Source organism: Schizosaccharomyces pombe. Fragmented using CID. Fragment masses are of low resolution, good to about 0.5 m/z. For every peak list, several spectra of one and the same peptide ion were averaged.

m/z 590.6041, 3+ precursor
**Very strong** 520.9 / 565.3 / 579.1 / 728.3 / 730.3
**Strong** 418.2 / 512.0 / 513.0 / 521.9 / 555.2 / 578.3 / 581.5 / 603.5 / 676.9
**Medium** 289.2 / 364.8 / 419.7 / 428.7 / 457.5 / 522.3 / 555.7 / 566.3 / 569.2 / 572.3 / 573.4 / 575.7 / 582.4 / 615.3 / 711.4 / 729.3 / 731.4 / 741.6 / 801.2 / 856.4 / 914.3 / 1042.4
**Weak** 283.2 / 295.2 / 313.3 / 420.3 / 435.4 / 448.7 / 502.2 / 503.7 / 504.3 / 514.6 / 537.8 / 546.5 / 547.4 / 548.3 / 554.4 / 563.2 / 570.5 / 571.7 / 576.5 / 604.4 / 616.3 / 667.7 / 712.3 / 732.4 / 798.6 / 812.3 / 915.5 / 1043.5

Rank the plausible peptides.
#1 KEEDLDPSQYFENR - very high

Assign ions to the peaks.
y2 289.2
y3 418.2
y4 565.3
y4²⁺ 283.2
y5 728.3
y5²⁺ 364.8
y6 856.4
y6²⁺ 428.7
y8²⁺ 520.9
y9²⁺ 578.3
b4 502.2
b5 615.3
b6 730.3
b8 914.3
b9 1042.4
b10²⁺ 603.5
b11²⁺ 676.9
b12²⁺ 741.6
b13²⁺ 798.6
y13-H2O²⁺ 812.3
b8-H2O²⁺ 448.7
b11-H2O²⁺ 667.7
y4+i 566.3
b5+i 616.3
y5+i 729.3
b6+i 731.4
b9+i 1043.5

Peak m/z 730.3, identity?
m/z 730.3 corresponds to b6, i.e. the first 6 residues (KEEDLD), charge 1+.

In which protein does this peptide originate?
Lysine--tRNA ligase, cytoplasmic (krs1, Q9UUE6), residues 66 to 79.

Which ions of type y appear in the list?
y2, y3, y4, y5, y6, y8 and y9.